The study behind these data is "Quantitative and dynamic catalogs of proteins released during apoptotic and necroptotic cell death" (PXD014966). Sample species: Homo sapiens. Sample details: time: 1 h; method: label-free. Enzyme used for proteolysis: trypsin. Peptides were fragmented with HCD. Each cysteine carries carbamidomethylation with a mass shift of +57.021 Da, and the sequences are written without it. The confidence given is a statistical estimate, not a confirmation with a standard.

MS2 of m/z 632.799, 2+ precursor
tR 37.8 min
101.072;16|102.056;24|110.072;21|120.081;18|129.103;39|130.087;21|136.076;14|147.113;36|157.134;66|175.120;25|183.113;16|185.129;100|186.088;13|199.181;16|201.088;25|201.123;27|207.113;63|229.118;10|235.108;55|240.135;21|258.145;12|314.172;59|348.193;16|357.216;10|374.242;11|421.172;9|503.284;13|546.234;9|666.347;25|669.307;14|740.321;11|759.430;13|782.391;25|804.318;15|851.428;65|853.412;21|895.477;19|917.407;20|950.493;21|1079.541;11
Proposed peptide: SFILEEHM[+15.9949]DK
How sure: 0.99
Formula: C55H85N13O19S; Theoretical neutral mass: 1263.5805 Da; Share of listed intensity explained: 36%; Cleavages seen: 5 of 9; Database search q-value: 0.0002; Protein match: 3-hydroxyisobutyryl-CoA hydrolase, mitochondrial (HIBCH, Q6NVY1); Residues whose order the peaks leave open: S1-F2, H7-D9
Fragment ions: 147.113 -> y1 | 546.234 -> y4 | 804.318 -> y6 | 917.407 -> y7 | 235.108 -> b2 | 348.193 -> b3 | 129.103 -> y1-H2O | 130.087 -> y1-NH3 | 740.321 -> y6-CH4SO | 853.412 -> y7-CH4SO | 207.113 -> a2 | 102.056 -> immonium E | 110.072 -> immonium H | 120.081 -> immonium F
Probably co-isolated: LAEVGQYEQVK (2+, m/z 632.33): 185.129 -> b2 | 314.172 -> b3 | 374.242 -> y3 | 503.284 -> y4 | 666.347 -> y5 | 851.428 -> y7 | 950.493 -> y8 | 1079.541 -> y9